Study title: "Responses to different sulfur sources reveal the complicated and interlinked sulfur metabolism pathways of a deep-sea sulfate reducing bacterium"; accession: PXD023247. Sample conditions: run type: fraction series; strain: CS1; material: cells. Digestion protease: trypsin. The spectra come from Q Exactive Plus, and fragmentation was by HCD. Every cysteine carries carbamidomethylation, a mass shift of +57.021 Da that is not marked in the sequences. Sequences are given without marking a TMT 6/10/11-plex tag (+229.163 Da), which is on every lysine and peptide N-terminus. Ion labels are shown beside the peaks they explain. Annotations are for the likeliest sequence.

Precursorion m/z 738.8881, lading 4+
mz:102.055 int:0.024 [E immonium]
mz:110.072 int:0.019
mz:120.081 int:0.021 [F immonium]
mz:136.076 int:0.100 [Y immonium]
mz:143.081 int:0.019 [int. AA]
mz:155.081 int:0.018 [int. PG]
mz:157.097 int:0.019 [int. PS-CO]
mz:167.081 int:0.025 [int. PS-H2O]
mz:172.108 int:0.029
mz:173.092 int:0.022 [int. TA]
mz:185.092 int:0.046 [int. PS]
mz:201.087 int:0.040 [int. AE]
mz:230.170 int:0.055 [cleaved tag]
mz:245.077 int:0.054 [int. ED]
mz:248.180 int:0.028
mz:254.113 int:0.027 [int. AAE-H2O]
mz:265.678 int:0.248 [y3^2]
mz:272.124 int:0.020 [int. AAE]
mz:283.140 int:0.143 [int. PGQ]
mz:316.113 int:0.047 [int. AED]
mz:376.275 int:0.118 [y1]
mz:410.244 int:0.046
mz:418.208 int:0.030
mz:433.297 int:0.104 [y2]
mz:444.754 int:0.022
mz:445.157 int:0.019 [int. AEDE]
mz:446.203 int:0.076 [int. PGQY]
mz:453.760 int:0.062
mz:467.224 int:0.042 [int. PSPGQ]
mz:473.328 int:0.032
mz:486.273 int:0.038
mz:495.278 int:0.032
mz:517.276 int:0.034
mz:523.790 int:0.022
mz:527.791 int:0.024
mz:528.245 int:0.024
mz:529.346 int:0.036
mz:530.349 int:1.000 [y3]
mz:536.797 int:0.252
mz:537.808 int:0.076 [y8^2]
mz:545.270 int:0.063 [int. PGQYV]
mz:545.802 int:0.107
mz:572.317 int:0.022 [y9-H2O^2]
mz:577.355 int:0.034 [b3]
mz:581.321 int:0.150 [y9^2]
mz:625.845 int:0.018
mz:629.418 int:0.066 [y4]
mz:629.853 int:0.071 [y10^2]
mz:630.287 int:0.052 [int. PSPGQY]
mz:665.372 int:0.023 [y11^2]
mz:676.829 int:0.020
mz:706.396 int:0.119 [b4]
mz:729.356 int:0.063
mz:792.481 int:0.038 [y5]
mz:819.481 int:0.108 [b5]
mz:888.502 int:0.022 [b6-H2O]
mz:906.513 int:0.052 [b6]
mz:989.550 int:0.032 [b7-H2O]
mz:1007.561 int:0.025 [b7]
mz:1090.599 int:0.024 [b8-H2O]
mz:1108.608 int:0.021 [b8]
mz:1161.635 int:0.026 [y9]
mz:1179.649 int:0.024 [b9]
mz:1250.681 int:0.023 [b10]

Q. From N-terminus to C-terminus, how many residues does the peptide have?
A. A total of 24 residues.

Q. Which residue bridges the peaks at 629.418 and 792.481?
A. Observed difference: 163.063. Matching residue: tyrosine (Y). Residue mass: 163.063.

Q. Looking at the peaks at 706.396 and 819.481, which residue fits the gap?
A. The match is leucine or isoleucine (L/I): gap 113.085, residue mass 113.084.

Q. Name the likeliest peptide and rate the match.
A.
* FSIELSTTAAEDEAPSPGQYVPGK (very high, 99%)